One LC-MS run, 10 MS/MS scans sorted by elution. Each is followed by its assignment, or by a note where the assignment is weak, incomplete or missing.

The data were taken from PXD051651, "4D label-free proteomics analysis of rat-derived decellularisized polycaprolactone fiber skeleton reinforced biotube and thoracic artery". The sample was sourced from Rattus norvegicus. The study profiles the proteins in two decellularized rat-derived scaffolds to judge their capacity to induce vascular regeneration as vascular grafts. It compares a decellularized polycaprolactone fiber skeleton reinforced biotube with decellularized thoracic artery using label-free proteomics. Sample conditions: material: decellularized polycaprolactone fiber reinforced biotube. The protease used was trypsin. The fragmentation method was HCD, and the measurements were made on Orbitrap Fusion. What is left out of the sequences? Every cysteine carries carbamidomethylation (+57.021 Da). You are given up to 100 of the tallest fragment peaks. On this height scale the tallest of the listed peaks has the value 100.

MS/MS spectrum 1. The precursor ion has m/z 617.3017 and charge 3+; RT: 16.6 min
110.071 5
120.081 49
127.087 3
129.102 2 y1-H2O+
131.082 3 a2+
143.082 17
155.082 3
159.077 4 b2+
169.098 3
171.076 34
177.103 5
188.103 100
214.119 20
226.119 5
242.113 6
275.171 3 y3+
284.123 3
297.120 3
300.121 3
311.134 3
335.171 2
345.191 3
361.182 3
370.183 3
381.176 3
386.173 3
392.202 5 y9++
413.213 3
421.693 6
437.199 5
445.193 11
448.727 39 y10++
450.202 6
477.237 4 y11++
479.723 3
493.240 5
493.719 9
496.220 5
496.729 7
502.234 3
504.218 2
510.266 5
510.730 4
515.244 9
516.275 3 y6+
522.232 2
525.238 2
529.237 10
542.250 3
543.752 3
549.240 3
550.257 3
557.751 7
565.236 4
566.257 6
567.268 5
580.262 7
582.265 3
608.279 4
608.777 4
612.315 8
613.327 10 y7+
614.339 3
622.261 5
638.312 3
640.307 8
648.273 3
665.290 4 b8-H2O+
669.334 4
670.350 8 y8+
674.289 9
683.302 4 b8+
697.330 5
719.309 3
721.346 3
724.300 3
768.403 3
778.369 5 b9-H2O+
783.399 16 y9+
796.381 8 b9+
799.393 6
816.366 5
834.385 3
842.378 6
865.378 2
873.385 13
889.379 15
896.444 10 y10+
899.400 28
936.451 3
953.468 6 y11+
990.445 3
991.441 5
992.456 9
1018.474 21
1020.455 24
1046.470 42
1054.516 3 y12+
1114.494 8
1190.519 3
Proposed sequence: TGP[Oxidation]P[Oxidation]GPSGITGP[Oxidation]P[Oxidation]GPP[Oxidation]GAAGK (confidence 0.35); else TGPP[Oxidation]GP[Oxidation]SGITGP[Oxidation]P[Oxidation]GPP[Oxidation]GAAGK (confidence 0.35); else anything else (confidence 0.30)

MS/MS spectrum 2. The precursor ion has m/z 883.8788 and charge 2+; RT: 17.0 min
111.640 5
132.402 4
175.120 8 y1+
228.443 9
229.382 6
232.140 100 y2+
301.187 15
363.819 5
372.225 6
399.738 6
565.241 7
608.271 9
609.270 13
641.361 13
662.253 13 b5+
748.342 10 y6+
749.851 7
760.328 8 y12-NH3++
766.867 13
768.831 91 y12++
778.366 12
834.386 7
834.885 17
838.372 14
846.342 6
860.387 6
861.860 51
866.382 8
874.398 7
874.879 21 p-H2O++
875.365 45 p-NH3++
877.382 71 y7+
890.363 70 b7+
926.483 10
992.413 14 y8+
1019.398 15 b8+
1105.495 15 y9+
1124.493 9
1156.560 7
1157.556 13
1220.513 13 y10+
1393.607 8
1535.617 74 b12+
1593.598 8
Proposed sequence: TECRDIDECLQN[Deamidated]GR (confidence 0.99)
Molecular formula: C67H111N23O29S2
Precursor error: +4.0 ppm
Explained intensity: 65%
Source protein: Fibrillin-1 (Fbn1, A6HPX0)
Residues: 527-540
Residues whose order the peaks leave open: T1-E2, C3-R4, C9-N12

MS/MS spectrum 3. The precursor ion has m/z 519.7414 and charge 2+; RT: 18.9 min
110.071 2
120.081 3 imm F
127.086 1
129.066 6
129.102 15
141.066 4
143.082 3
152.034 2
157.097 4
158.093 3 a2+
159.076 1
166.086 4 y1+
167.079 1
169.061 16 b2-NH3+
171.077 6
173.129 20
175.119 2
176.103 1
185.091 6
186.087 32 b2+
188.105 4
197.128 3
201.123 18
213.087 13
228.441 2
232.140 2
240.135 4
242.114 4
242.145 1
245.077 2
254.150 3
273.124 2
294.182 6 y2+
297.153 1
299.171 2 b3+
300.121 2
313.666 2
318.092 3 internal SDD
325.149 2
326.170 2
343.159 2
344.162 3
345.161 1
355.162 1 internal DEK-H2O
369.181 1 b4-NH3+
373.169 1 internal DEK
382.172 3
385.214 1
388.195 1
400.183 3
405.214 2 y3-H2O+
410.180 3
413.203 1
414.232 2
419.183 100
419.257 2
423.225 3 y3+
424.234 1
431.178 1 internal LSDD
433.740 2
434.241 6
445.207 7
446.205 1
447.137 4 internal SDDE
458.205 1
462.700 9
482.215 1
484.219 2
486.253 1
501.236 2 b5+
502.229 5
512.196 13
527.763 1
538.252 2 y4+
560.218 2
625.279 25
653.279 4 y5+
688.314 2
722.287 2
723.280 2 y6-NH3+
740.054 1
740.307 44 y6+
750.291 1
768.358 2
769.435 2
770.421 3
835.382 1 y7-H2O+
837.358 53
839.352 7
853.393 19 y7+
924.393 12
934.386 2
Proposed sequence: GQLSDDEKF (confidence 0.99)
Molecular formula: C44H67N11O18
Precursor error: +1.6 ppm
Explained intensity: 27%
Specificity: one end was not made by the enzyme
Residues whose order the peaks leave open: G1-Q2

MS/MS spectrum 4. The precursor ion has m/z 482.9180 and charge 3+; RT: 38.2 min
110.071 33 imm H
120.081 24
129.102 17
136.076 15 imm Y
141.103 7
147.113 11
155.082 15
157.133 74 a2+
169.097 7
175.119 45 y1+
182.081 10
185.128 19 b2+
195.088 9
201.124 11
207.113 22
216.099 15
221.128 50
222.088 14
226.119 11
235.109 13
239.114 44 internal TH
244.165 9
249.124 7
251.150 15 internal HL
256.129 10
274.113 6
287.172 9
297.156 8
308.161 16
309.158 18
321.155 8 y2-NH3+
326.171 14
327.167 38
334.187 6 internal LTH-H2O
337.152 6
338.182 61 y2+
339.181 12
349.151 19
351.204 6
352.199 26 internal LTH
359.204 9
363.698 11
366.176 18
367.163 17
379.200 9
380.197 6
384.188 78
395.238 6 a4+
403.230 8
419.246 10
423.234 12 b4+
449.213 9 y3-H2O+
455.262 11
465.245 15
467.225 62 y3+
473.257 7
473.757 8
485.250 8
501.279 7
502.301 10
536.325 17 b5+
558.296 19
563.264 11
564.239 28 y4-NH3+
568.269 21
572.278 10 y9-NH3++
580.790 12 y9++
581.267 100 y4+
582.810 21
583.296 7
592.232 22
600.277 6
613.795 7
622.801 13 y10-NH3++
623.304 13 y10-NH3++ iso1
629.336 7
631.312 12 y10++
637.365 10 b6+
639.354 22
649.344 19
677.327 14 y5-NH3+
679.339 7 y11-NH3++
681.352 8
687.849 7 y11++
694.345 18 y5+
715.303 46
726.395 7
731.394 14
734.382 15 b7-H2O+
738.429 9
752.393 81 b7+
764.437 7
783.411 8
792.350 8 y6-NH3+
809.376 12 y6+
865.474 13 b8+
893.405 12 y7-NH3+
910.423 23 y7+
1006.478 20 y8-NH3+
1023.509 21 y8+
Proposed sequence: ALTHLTDLNEYR at M+1 (confidence 0.99)
Molecular formula: C63H100N18O21
Explained intensity: 50%
Source protein: Integrin beta (Itgb2, A0A9K3Y824)
Residues: 724-735
Residues whose order the peaks leave open: none

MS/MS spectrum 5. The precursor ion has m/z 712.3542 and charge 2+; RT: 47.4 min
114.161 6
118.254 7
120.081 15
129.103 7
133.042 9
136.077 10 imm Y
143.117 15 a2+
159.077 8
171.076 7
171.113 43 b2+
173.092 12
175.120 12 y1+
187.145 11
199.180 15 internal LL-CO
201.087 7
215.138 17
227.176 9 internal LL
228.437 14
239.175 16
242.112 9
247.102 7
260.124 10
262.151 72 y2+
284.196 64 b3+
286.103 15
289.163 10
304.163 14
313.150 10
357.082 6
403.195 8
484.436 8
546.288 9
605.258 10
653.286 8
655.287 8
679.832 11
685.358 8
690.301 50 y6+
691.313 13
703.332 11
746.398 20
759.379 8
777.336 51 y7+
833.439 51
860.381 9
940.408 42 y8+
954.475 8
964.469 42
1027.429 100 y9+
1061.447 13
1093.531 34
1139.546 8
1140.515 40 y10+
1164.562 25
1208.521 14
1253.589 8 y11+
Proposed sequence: VALLSYSPSEN[Deamidated]SR (confidence 0.98)
Molecular formula: C61H98N16O23
Precursor error: -3.7 ppm
Explained intensity: 49%
Source protein: Collagen alpha-5(VI) chain (Col6a5, A0A0G2JTX7)
Residues: 2035-2047
Residues whose order the peaks leave open: V1-A2, P8-N11

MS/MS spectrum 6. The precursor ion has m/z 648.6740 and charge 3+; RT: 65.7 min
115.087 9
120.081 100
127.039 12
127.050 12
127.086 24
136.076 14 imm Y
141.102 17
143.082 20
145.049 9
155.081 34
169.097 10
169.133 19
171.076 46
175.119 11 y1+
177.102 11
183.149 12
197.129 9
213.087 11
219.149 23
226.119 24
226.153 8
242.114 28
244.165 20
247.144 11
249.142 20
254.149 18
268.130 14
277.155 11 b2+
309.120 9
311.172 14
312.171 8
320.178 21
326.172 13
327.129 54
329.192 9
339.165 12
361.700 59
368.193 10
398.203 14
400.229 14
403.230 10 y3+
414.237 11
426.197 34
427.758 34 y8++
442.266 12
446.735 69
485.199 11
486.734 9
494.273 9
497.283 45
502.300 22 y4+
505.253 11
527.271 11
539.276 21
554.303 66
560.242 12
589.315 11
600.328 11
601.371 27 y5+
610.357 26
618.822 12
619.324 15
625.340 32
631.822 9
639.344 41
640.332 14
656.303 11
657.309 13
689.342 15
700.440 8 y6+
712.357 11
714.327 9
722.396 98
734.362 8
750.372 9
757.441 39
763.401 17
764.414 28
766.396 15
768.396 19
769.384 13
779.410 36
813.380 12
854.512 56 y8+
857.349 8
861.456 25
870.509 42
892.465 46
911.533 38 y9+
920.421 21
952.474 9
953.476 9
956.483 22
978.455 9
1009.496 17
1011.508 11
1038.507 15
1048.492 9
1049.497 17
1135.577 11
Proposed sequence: IYEAEEANLGPGVVVVER (confidence 0.90)
Molecular formula: C86H138N22O29
Precursor error: +0.1 ppm
Explained intensity: 11%
Specificity: one end was not made by the enzyme
Residues whose order the peaks leave open: I1-Y2, E3-L9, P11-G12, V16-E17

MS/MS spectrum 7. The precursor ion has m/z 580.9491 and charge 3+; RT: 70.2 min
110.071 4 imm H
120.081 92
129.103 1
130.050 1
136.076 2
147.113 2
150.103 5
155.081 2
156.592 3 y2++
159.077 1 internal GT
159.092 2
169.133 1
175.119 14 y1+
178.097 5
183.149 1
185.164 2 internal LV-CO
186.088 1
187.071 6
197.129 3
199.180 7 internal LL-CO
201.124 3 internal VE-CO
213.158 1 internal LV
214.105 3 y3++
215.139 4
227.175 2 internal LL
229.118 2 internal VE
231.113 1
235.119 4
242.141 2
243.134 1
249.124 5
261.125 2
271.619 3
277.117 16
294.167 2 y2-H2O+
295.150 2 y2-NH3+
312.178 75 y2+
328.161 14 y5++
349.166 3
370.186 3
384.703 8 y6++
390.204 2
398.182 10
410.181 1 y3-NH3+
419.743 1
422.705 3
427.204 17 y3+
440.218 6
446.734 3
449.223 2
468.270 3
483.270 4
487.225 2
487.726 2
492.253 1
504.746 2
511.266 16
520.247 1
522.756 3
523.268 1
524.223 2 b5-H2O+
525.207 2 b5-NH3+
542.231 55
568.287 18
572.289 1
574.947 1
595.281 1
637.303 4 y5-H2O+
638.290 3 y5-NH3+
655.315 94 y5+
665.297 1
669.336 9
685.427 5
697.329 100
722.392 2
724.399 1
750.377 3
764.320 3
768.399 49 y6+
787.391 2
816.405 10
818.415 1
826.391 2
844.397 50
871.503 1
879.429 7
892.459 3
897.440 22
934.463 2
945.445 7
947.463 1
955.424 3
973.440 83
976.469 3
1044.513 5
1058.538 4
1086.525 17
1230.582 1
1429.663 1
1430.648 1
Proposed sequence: PCLNGGTCLLVEDHR (confidence 0.50); else anything else (confidence 0.50)

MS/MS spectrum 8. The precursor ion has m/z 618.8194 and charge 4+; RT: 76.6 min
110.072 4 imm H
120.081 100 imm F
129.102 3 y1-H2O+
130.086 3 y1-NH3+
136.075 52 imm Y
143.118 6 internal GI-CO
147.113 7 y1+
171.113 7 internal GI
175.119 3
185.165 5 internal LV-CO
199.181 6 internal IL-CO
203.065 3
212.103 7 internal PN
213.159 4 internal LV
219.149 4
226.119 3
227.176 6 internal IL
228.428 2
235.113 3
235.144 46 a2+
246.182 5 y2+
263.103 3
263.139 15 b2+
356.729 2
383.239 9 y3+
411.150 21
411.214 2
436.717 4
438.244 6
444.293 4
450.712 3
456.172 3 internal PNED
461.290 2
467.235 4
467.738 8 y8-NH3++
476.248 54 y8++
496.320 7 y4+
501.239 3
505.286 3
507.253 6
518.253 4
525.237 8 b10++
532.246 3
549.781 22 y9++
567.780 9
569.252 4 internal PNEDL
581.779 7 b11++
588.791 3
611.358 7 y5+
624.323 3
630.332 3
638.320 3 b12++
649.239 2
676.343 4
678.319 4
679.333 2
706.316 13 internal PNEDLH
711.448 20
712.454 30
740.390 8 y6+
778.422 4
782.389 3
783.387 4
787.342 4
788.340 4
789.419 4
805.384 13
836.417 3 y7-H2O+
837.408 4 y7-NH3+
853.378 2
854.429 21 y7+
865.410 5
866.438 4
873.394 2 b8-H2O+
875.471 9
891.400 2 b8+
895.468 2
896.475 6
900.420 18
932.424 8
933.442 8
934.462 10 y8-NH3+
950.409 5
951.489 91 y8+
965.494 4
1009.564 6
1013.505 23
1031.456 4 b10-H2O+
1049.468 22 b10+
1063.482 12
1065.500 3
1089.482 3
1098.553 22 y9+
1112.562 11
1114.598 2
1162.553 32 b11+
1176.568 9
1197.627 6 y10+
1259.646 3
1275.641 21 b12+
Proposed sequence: VYFTDHGATGILVFPNEDLHVK (confidence 0.99)
Molecular formula: C115H170N28O33
Precursor error: -0.0 ppm
Explained intensity: 66%
Source protein: Legumain (Lgmn, Q9R0J8)
Residues: 145-166
Specificity: one end was not made by the enzyme
Residues whose order the peaks leave open: V1-Y2, F3-A8, T9-G10

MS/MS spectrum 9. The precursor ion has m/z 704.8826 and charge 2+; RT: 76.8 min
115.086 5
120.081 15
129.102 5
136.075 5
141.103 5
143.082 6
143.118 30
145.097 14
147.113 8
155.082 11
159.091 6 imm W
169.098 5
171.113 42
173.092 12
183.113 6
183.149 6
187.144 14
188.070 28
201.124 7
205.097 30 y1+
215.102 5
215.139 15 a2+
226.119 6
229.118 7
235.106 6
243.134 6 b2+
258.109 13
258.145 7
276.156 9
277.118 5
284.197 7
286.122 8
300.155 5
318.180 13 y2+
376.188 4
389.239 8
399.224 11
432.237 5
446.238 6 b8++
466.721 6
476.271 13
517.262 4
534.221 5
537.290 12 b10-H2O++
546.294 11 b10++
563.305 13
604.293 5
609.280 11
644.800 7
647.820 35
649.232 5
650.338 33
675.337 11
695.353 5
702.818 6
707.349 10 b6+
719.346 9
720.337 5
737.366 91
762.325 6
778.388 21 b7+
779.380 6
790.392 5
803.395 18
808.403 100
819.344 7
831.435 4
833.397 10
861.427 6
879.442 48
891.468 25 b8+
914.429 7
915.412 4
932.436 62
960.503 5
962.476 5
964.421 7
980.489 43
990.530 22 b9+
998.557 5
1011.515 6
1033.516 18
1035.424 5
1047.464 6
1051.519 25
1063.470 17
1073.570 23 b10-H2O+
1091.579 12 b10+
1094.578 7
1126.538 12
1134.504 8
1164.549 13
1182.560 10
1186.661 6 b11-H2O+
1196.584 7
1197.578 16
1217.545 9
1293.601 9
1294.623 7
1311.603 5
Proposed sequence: LEAQHQALVTLW (confidence 0.99)
Molecular formula: C65H101N17O18
Precursor error: -0.3 ppm
Explained intensity: 16%
Specificity: one end was not made by the enzyme
Residues whose order the peaks leave open: L1-E2, A3-Q6

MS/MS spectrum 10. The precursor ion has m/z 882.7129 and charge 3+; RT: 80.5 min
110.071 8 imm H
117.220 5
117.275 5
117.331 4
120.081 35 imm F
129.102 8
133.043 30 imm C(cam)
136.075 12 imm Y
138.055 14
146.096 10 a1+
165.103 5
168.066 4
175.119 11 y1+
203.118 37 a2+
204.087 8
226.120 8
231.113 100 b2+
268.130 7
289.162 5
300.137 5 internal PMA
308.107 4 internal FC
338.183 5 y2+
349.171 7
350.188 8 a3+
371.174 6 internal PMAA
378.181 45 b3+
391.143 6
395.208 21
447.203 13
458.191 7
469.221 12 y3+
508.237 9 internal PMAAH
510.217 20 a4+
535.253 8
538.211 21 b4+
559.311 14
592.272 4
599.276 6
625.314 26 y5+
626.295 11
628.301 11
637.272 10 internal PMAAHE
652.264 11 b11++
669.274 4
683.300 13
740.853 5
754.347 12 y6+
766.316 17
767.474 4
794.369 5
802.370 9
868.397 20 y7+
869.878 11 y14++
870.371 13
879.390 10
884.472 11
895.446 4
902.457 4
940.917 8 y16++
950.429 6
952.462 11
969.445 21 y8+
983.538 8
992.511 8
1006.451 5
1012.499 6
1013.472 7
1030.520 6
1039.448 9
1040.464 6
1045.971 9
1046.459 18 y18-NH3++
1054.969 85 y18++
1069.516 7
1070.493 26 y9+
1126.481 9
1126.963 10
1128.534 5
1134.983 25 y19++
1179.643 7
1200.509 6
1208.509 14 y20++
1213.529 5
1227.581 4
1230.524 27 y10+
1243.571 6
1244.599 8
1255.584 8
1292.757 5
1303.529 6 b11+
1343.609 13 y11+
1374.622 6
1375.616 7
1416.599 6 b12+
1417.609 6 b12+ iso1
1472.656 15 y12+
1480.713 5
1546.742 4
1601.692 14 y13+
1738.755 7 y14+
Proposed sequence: [Delta:H(2)C(2)]-FGFCPMAAHEEICTTNEGVMYR (confidence 0.90)
Precursor error: -0.1 ppm
Explained intensity: 62%
Source protein: Fibronectin (Fn1, P04937)
Residues: 458-479
Residues whose order the peaks leave open: F1-G2, P5-M6, G18-V19